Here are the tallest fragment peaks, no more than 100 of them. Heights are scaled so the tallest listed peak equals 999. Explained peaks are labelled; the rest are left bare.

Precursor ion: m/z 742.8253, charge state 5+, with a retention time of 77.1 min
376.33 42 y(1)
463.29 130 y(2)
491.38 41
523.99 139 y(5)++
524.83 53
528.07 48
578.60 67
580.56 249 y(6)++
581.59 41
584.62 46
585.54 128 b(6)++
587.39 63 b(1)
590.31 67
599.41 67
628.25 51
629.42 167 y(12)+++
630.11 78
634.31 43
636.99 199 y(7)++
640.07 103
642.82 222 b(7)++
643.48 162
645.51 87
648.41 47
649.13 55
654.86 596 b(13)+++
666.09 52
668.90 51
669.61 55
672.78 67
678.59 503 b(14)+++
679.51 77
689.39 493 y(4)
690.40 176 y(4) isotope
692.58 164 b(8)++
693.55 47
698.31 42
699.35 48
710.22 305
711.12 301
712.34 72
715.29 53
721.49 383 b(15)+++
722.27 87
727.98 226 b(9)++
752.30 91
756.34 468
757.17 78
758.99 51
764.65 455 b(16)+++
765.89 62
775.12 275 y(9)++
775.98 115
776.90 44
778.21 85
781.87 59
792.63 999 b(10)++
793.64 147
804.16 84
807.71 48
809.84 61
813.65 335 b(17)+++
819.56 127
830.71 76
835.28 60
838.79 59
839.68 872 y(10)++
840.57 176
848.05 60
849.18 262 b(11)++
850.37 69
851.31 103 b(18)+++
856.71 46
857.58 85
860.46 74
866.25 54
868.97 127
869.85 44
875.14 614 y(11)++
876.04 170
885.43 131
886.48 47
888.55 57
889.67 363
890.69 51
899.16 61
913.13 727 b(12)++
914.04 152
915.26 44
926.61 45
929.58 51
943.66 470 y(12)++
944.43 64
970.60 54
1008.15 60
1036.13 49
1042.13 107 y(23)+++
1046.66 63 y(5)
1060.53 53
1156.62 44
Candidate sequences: {"(+229.16)-K(+229.16)PLQEDDVAEIQHAEEFLIK(+229.16)PESK(+229.16)": "99%"}
Modified residues: a TMT 6/10/11-plex tag on the N-terminus, a TMT 6/10/11-plex tag on K1, a TMT 6/10/11-plex tag on K20 and a TMT 6/10/11-plex tag on K24; Elemental formula: C156[13C]16H277N35[15N]4O50; Precursor mass error: +4.1 ppm; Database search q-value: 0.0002; Protein: H/ACA ribonucleoprotein complex subunit DKC1 (Dkc1, Q9ESX5); Protein's organism: Mus musculus; Residues whose order the peaks leave open: P2-D6, P21-E22

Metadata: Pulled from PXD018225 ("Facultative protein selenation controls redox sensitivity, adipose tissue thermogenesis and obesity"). Biological source: Mus musculus. The protease here was trypsin. The mass spectrometer used was LTQ Orbitrap Velos, with CID as the fragmentation method. Low-resolution MS/MS; allow 0.5 m/z on fragment masses.